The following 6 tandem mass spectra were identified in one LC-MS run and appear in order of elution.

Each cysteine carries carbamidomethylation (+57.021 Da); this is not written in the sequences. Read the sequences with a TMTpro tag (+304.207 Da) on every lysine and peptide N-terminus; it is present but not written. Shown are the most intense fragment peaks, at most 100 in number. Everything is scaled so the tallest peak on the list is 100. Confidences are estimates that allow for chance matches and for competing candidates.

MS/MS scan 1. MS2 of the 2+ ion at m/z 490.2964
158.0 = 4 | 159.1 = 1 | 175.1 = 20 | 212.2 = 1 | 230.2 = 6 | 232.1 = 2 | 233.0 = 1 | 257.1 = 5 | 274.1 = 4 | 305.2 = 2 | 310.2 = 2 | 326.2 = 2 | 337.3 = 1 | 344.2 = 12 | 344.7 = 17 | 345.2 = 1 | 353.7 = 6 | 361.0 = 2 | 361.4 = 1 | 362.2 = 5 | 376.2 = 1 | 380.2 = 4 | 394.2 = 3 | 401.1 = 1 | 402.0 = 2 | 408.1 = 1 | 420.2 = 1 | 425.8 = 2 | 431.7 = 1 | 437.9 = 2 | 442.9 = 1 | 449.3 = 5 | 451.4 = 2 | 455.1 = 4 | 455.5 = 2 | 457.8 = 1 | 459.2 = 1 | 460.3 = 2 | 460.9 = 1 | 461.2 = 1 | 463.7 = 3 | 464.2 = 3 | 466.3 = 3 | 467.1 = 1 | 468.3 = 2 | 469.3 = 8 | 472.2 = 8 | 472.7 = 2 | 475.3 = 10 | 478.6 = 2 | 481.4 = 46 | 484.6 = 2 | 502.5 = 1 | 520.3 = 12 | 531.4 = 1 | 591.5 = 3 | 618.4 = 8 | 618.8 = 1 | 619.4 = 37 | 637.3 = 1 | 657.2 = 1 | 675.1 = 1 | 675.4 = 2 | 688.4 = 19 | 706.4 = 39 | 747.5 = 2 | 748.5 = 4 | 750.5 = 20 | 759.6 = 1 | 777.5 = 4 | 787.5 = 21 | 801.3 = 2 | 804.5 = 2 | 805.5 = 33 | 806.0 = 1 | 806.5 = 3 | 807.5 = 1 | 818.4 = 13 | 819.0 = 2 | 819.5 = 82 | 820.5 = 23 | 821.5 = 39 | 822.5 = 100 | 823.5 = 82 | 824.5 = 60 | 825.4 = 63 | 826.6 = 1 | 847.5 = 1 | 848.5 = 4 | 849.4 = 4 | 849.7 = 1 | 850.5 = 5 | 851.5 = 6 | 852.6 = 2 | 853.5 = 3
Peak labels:
175.1,y1 +R
274.1,y2 +V
460.3,y4 +VS
618.4,y6 +SA
362.2,b1 +G
449.3,b2 +S
520.3,b3 +A
619.4,b4 +V
706.4,b5 +S
805.5,b6 +V
344.2,y3-NH3
688.4,b5-H2O
787.5,b6-H2O
777.5,a6
481.4,precursor-H2O^2
Assignment: GSAVSVR
Conf.: confident, 99%
Elemental formula: C35[13C]7H75N11[15N]2O13; Cleavages seen: 6 of 6; Protein match: Tricorn protease homolog (KY5_2665c, A0A291Q885); Stretches of unproven order: none

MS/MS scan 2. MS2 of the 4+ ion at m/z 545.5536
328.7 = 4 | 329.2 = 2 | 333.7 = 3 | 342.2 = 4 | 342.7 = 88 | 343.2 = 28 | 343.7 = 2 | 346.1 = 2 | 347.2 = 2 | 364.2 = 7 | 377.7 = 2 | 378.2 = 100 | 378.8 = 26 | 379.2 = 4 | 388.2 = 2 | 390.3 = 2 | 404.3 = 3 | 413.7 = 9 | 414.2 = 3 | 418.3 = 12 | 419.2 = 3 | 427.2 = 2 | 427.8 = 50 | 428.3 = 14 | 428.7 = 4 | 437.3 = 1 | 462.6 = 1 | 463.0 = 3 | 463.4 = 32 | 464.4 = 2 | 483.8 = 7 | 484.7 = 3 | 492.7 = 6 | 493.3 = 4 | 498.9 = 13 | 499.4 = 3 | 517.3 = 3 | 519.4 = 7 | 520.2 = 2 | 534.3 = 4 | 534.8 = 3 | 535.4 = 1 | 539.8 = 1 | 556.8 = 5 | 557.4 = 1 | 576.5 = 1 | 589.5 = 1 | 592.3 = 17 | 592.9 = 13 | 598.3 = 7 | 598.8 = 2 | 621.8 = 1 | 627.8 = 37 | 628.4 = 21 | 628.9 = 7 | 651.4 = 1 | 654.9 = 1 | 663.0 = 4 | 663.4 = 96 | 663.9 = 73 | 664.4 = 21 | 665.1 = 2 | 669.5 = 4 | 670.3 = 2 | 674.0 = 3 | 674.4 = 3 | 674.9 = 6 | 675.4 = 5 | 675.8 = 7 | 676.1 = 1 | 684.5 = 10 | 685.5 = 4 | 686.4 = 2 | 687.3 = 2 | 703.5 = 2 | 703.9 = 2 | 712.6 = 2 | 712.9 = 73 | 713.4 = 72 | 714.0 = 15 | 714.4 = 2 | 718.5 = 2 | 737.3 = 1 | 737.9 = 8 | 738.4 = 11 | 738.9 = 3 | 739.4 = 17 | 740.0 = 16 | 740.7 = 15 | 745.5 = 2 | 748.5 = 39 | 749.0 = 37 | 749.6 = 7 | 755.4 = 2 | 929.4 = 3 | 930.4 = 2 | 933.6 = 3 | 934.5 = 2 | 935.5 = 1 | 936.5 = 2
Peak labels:
388.2,y4
517.3,y5 +E
592.3,y11^2
627.8,y12^2 +A
663.4,y13^2 +A
712.9,y14^2 +V
748.5,y15^2 +A
418.3,b1 +I
684.5,b3 +EH
342.7,b3^2
378.2,b4^2 +A
427.8,b5^2 +V
463.4,b6^2 +A
498.9,b7^2 +A
739.4,y15-H2O^2
519.4,a2
419.2,b1 M+1
685.5,b3 M+1
Assignment: IEHAVAAAQPVRDEAAAR
Conf.: confident, 99%
Elemental formula: C87[13C]7H156N28[15N]2O29; Cleavages seen: 8 of 17; Protein match: Cys-tRNA(Pro) deacylase YbaK (KY5_4088c, A0A291QC71); Stretches of unproven order: E2-H3, A8-D13, A15-R18

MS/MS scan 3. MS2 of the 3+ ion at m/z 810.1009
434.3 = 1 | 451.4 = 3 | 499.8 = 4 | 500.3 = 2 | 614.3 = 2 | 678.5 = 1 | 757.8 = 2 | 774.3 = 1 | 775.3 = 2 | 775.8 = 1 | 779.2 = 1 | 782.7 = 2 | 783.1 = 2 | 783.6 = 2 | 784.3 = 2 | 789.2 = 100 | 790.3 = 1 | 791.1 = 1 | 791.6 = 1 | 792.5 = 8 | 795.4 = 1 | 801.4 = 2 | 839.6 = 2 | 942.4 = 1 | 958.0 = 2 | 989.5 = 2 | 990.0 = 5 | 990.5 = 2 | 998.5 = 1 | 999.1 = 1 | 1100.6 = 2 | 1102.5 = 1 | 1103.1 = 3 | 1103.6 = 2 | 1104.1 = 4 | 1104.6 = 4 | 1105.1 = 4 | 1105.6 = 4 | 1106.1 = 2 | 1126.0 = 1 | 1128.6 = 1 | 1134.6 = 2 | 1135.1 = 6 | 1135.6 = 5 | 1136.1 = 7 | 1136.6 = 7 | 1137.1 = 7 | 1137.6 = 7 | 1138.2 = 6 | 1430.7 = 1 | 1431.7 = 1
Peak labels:
451.4,y1 +K
499.8,y3^2 +KD
Assignment: EIYESM[Oxidation]GAGGDKDK
Conf.: fairly confident, 90%
Elemental formula: C86[13C]21H173N19[15N]6O35S; Cleavages seen: 2 of 13; Protein match: DUF3039 domain-containing protein (KY5_3102c, A0A291Q8J4); Stretches of unproven order: E1-D11, K12-D13

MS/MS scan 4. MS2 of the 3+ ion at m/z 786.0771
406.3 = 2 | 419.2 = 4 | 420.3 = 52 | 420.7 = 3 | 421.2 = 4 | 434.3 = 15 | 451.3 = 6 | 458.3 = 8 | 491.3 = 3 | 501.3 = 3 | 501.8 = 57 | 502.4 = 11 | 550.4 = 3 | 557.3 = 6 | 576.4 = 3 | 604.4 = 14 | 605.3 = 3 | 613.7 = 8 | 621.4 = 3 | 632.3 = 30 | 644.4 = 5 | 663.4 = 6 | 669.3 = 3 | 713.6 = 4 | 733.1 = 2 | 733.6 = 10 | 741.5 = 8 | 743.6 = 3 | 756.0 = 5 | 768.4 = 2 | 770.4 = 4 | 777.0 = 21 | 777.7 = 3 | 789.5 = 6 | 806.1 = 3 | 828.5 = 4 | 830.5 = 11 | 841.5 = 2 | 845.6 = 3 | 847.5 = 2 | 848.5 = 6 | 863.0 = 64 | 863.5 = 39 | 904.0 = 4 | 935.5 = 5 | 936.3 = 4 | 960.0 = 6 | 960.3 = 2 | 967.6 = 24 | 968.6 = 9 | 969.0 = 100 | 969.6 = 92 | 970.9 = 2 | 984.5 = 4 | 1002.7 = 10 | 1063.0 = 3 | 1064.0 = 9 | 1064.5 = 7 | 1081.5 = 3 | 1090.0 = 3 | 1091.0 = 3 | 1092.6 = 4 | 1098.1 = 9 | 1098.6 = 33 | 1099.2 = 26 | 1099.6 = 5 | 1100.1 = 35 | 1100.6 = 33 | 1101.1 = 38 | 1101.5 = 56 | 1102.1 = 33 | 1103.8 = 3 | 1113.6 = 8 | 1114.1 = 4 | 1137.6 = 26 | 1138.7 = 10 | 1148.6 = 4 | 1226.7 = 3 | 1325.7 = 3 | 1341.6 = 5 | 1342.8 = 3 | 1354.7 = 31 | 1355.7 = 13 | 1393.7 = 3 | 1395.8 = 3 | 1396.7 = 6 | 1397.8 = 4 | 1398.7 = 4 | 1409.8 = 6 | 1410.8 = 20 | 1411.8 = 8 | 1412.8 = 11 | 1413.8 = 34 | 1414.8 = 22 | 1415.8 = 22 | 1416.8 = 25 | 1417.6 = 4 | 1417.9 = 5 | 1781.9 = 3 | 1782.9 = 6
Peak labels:
451.3,y1 +K
550.4,y2 +V
621.4,y3 +A
789.5,y5 +PA
1002.7,y7 +GR
501.8,y7^2
806.1,y12^2
863.0,y14^2 +GG
969.0,y16^2 +PD
420.3,b1 +D
632.3,b3 +PD
1354.7,b10
904.0,b15^2
434.3,y1-NH3
604.4,a3 or y3-NH3
1355.7,b10 M+1
Assignment: DPDGGWSGYDGRPAAVK
Conf.: confident, 99%
Elemental formula: C92[13C]14H160N24[15N]4O32; Cleavages seen: 8 of 16; Stretches of unproven order: P2-D3, W6-D10, G11-R12, P13-A14

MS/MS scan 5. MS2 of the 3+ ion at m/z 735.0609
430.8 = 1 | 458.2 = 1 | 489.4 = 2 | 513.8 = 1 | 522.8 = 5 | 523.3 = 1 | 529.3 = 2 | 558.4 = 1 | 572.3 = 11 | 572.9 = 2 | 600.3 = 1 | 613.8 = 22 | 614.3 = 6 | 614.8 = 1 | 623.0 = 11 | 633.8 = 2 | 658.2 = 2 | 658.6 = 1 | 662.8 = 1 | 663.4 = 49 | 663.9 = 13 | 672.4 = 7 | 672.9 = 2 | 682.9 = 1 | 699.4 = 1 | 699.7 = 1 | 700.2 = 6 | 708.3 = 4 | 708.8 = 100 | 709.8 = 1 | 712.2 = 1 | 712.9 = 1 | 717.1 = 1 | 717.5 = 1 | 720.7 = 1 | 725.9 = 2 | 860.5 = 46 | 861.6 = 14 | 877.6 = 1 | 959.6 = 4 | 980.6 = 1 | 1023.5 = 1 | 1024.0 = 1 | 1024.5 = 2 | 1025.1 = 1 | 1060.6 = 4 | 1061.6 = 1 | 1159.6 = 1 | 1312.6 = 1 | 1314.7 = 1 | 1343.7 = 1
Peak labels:
860.5,y8
959.6,y9 +V
1060.6,y10 +T
522.8,b7^2
572.3,b8^2 +V
623.0,b9^2 +T
672.4,b10^2 +V
613.8,b9-H2O^2
663.4,b10-H2O^2
861.6,y8 M+1
1061.6,y10 M+1
Assignment: SGHEVTEVTVPYAPVTGR
Conf.: confident, 99%
Elemental formula: C91[13C]7H156N24[15N]2O31; Cleavages seen: 4 of 17; Protein match: Methylthioribose-1-phosphate isomerase (mtnA, A0A291Q9K0); Stretches of unproven order: S1-E7, P11-R18

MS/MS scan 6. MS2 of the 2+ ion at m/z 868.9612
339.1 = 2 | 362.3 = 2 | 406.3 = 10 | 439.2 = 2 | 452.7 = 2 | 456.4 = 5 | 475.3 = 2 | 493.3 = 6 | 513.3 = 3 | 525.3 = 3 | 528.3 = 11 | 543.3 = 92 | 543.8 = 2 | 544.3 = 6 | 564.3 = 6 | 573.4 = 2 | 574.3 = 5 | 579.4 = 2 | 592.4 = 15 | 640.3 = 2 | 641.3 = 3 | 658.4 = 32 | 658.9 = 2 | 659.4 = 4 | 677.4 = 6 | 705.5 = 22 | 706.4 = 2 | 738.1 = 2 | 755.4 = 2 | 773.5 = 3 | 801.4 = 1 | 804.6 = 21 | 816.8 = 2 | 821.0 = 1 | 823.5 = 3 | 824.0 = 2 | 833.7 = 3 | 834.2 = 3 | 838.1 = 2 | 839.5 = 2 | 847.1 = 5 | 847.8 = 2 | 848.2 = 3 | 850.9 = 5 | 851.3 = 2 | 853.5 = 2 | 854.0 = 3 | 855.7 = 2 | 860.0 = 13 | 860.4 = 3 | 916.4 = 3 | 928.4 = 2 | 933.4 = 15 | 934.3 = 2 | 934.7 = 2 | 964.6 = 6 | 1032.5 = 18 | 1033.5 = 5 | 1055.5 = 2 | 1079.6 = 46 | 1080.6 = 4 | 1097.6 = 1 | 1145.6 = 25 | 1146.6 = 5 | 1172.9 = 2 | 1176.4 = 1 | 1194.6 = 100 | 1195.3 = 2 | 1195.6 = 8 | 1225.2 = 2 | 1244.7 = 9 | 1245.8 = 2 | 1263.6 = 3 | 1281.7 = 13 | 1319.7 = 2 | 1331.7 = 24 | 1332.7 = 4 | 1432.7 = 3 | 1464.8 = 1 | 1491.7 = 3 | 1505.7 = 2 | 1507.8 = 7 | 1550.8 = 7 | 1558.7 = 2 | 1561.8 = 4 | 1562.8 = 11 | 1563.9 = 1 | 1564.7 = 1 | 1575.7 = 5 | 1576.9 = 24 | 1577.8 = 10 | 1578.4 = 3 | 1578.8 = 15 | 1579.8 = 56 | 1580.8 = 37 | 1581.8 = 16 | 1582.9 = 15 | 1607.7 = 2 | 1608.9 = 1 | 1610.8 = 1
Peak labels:
456.4,y4
543.3,y5 +S
658.4,y6 +D
773.5,y7 +D
933.4,y8 +C
1032.5,y9 +V
1145.6,y10 +L
1244.7,y11 +V
1331.7,y12 +S
406.3,b1 +T
493.3,b2 +S
592.4,b3 +V
705.5,b4 +L
804.6,b5 +V
964.6,b6 +C
1079.6,b7 +D
1194.6,b8 +D
1281.7,b9 +S
1491.7,b11 +PL
1562.8,b12 +A
439.2,y4-NH3
525.3,y5-H2O
641.3,y6-NH3
916.4,y8-NH3
1263.6,b9-H2O
564.3,a3
677.4,a4
860.0,precursor-H2O^2
706.4,b4 M+1
934.3,y8 M+1
1033.5,y9 M+1
1080.6,b7 M+1
1146.6,y10 M+1
1245.8,y11 M+1
1332.7,y12 M+1
1563.9,b12 M+1
Assignment: TSVLVCDDSPLAR
Conf.: confident, 99%
Elemental formula: C67[13C]7H126N18[15N]2O25S; Cleavages seen: 11 of 12; Protein match: DNA-binding response regulator, LuxR family (KY5_4856, A0A291QEG1); Stretches of unproven order: P10-L11

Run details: This sample is of Streptomyces formicae origin. Conditions of this sample: material: whole-cell biomass; medium: SFM agar; time: 5 days growth. Proteins were digested with trypsin. The instrument in this experiment was Orbitrap Eclipse; ions were fragmented by CID. Fragment masses are of low resolution, good to about 0.5 m/z.